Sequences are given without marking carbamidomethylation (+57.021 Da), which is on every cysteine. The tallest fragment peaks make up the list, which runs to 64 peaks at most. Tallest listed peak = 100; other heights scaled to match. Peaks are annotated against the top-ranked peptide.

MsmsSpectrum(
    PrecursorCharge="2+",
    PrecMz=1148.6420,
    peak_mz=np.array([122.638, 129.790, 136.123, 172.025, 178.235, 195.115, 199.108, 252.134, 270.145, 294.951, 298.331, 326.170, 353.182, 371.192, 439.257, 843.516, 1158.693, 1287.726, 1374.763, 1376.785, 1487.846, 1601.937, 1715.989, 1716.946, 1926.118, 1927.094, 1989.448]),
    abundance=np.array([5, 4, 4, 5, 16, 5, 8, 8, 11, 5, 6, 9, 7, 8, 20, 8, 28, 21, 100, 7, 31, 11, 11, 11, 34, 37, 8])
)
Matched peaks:
843.516 → y8
1158.693 → y11
1287.726 → y12
1374.763 → y13
1487.846 → y14
1926.118 → y18
199.108 → b2
270.145 → b3
371.192 → b4
252.134 → b3-18
353.182 → b4-18
326.170 → internal-PLD
439.257 → internal-PLDL
Peptide call: TPATPLDLISETTLAQILGVSR (0.90)
Mods: none
Theoretical neutral mass: 2295.2686 Da
Mass error: +0.4 ppm
Share of listed intensity explained: 69%
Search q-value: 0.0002
Protein match: Acyl-CoA dehydrogenase family member 9, mitochondrial (LOC113505582, A0A7E5WTM1)
Residues whose order the peaks leave open: T1-P2, P5-L8, T12-L14, A15-R22

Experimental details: The study covers Spodoptera frugiperda and Trichoplusia ni. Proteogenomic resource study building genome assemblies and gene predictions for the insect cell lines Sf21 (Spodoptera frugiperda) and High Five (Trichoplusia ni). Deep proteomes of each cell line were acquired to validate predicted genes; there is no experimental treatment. Experimental condition: strain: High Five; material: cells; extract: tryptic peptides, high pH reversed-phase prefractionated; method: MaxQuant Andromeda peak list, HCD FTMS. Peptides were produced with trypsin as the protease. Charge deconvolution was applied to those fragments whose charge was readable.